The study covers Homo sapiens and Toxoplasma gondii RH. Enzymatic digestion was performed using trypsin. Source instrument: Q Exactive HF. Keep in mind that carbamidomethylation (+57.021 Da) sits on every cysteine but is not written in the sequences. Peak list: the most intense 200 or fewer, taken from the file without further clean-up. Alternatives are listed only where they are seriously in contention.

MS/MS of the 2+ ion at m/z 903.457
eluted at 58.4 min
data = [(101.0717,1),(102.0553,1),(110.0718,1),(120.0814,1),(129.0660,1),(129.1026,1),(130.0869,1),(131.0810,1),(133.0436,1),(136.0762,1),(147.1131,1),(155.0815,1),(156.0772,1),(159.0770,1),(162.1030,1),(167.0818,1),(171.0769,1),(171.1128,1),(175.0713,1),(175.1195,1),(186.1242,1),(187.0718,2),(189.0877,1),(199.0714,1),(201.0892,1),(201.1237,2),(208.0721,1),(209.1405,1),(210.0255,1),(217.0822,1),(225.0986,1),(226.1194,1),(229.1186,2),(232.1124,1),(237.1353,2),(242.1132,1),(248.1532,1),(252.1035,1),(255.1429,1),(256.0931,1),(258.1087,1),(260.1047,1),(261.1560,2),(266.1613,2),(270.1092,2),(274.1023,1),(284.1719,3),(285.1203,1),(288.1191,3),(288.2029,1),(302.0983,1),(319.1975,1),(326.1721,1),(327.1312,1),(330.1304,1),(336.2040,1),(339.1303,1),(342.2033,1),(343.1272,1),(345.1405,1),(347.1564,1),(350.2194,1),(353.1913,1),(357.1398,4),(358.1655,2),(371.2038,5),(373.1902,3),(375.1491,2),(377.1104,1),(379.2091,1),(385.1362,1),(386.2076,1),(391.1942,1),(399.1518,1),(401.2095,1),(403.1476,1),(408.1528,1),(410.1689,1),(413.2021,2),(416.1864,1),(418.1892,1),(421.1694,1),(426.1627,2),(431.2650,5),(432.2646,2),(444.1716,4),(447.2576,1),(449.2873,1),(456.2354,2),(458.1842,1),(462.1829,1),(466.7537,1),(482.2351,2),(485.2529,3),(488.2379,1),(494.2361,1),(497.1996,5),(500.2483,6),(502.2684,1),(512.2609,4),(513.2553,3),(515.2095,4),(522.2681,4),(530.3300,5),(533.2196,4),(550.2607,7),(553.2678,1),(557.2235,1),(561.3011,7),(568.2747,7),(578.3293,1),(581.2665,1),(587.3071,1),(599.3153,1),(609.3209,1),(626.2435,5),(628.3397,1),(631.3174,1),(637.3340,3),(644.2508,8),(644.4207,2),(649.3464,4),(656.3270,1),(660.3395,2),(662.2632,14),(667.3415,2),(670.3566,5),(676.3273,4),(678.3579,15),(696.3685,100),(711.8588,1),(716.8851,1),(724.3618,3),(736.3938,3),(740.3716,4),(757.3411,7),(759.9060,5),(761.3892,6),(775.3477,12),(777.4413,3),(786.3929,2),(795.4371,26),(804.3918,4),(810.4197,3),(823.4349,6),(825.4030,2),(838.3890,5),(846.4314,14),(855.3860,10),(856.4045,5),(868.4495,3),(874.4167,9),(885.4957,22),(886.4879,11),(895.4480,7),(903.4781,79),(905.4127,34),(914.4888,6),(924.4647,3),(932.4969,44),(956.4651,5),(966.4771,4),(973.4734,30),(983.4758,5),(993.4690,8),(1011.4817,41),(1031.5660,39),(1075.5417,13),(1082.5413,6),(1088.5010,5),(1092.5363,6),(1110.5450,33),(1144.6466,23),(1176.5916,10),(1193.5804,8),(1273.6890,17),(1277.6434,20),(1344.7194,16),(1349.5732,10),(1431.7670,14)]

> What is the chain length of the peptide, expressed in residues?
Residue count: 17.

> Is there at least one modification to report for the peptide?
Nope.

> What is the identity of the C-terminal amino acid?
That is lysine (K).

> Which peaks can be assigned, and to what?
* 147.1131 = y1
* 284.1719 = y2
* 371.2038 = y3
* 500.2483 = y4
* 599.3153 = y5
* 696.3685 = y6
* 795.4371 = y7
* 932.4969 = y8
* 466.7537 = y8²⁺
* 1031.5660 = y9
* 1144.6466 = y10
* 1273.6890 = y11
* 1344.7194 = y12
* 1431.7670 = y13
* 759.9060 = y14²⁺
* 810.4197 = y15²⁺
* 187.0718 = b2
* 288.1191 = b3
* 375.1491 = b4
* 462.1829 = b5
* 533.2196 = b6
* 662.2632 = b7
* 775.3477 = b8
* 874.4167 = b9
* 1011.4817 = b10
* 1110.5450 = b11
* 129.1026 = y1-H2O
* 130.0869 = y1-NH3
* 266.1613 = y2-H2O
* 353.1913 = y3-H2O
* 482.2351 = y4-H2O
* 678.3579 = y6-H2O
* 914.4888 = y8-H2O
* 628.3397 = y11-H2O²⁺
* 270.1092 = b3-H2O
* 357.1398 = b4-H2O
* 444.1716 = b5-H2O
* 515.2095 = b6-H2O
* 644.2508 = b7-H2O
* 757.3411 = b8-H2O
* 856.4045 = b9-H2O
* 993.4690 = b10-H2O
* 1092.5363 = b11-H2O
* 159.0770 = a2
* 347.1564 = a4
* 983.4758 = a10
* 171.0769 = int. TS-H2O
* 175.0713 = int. SS
* 189.0877 = int. TS
* 199.0714 = int. ES-H2O
* 201.0892 = int. AE
* 201.1237 = int. VE-CO
* 209.1405 = int. VH-CO
* 217.0822 = int. ES
* 225.0986 = int. SH
* 229.1186 = int. VE
* 237.1353 = int. VH
* 326.1721 = int. PVE
* 336.2040 = int. VHV
* 342.2033 = int. EIV
* 350.2194 = int. IVH
* 413.2021 = int. PVES
* 449.2873 = int. IVHV
* 550.2607 = int. PVESH
* 102.0553 = immonium E
* 110.0718 = immonium H

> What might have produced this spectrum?
DATSSAEIVHVPVESHK
Match confidence: 99%

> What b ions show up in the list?
b2, b3, b4, b5, b6, b7, b8, b9, b10 and b11.